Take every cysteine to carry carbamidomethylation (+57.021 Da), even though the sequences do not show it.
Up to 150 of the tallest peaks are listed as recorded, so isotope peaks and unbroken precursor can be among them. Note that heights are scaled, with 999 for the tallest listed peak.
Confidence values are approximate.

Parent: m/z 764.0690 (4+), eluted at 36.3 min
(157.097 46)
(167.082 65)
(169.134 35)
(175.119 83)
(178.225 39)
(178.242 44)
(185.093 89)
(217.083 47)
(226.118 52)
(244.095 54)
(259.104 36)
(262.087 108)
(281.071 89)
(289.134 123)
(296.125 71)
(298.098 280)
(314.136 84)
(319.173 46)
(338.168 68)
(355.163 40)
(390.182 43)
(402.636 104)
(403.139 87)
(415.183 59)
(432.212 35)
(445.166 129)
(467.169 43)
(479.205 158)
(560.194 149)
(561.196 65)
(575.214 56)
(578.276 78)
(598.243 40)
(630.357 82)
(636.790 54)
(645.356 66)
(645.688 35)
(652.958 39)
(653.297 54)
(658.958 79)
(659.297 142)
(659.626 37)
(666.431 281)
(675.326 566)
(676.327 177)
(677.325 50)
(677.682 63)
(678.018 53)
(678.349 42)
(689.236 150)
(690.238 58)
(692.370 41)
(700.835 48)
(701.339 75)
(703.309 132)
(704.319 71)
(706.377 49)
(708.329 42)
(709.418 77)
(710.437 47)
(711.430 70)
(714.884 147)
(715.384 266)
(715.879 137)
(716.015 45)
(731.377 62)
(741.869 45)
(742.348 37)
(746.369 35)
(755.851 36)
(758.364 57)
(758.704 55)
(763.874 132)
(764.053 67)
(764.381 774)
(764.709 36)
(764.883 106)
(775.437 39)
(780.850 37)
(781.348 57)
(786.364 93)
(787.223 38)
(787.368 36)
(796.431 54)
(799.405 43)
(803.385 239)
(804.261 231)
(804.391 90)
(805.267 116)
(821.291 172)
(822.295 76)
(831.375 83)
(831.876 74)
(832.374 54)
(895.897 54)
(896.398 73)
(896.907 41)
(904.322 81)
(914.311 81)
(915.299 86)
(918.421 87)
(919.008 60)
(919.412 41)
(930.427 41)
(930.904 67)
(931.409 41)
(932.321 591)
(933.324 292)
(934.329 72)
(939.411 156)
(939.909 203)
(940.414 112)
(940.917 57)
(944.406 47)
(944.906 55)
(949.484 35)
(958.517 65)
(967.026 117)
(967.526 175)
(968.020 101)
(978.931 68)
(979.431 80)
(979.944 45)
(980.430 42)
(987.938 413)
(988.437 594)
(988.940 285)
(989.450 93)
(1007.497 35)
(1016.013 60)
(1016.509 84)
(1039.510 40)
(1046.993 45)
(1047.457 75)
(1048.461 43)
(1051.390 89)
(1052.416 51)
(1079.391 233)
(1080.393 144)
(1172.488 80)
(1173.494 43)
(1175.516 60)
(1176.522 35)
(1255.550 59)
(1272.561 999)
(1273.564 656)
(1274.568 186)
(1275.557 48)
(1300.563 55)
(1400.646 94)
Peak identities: 175.12 y1 +R | 319.17 y3 +SG | 479.21 y4 +C | 578.28 y5 +V | 675.33 y6 +P | 338.17 y6^2 | 803.39 y7 +Q | 1047.46 y9 +ED | 1175.52 y10 +Q | 1272.56 y11 +P | 636.79 y11^2 | 700.84 y12^2 +K | 780.85 y13^2 +C | 831.38 y14^2 +T | 895.90 y15^2 +E | 939.41 y16^2 +S | 987.94 y17^2 +P | 658.96 y17^3 | 298.10 b2 +CH | 445.17 b3 +F | 560.19 b4 +D | 689.24 b5 +E | 804.26 b6 +D | 402.64 b6^2 | 932.32 b7 +Q | 1079.39 b8 +F | 786.36 y7-17 | 1255.55 y11-17 | 930.90 y16-17^2 | 978.93 y17-18^2 | 914.31 b7-18 | 915.30 b7-17 | 904.32 a7 | 1051.39 a8 | 157.10 int(PS-28) | 167.08 int(PS-18) | 185.09 int(PS) | 217.08 int(SE) | 226.12 int(PQ) | 244.10 int(DQ) | 262.09 int(TC) | 289.13 int(CK) | 296.13 int(PSE-18) | 314.14 int(PSE) | 355.16 int(PQE) | 390.18 int(TCK) | 415.18 int(PSET) | 575.21 int(PSETC) | 703.31 int(PSETCK) | 403.14 b6^2 M+1 | 561.20 b4 M+1 | 659.30 y17^3 M+1 | 659.63 y17^3 M+2 | 676.33 y6 M+1 | 677.33 y6 M+2 | 690.24 b5 M+1 | 701.34 y12^2 M+1 | 781.35 y13^2 M+1 | 787.37 y7-17 M+1 | 804.39 y7 M+1 | 805.27 b6 M+1 | 831.88 y14^2 M+1 | 832.37 y14^2 M+2 | 896.40 y15^2 M+1 | 896.91 y15^2 M+2 | 931.41 y16-17^2 M+1 | 933.32 b7 M+1 | 934.33 b7 M+2 | 939.91 y16^2 M+1 | 940.41 y16^2 M+2 | 940.92 y16^2 M+3 | 979.43 y17-18^2 M+1 | 988.44 y17^2 M+1 | 988.94 y17^2 M+2 | 989.45 y17^2 M+3 | 1048.46 y9 M+1 | 1080.39 b8 M+1 | 1176.52 y10 M+1 | 1273.56 y11 M+1 | 1274.57 y11 M+2
Peptide: CHFDEDQFPSETCKPQEDQPVCSGR (99%)
PTMs: only the fixed ones; Theoretical neutral mass: 3052.2386 Da; Precursor mass error: +2.7 ppm; Explained intensity: 67%; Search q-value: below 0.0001; Species: Mus musculus

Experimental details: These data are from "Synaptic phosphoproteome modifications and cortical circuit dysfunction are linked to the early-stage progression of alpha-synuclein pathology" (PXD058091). Sample origin: Mus musculus. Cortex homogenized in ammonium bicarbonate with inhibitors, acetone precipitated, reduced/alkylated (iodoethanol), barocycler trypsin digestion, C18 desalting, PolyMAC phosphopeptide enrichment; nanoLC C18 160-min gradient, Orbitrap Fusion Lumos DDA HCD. Recorded for this sample: strain: C57; material: sensorimotor cortex homogenate; treatment: alpha-synuclein preformed fibrils; time: 3 months post-injection; extract: phosphopeptide enrichment (PolyMAC). The sample was digested using trypsin. Precursors were fragmented using HCD; instrument: Orbitrap Fusion Lumos.